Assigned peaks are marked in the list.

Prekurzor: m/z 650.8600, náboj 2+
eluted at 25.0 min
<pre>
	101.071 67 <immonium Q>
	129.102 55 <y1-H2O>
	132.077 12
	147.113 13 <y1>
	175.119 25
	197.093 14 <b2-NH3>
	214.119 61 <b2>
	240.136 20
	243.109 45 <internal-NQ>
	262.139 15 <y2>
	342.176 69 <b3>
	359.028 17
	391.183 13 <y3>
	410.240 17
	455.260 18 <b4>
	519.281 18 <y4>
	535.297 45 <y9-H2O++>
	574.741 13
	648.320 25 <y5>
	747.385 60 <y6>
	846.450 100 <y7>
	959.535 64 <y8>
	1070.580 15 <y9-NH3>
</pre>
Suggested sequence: VNQLVVEKEDK (secure)
Elemental formula: C56H97N15O20; Calculated monoisotopic mass: 1299.7034 Da; Intensity explained: 87%; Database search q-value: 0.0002; Residues the ladder does not order: V1-N2

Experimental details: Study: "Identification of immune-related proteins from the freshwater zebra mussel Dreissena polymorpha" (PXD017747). organism=Dreissena polymorpha. Cleavage enzyme: trypsin. Source instrument: Q Exactive HF.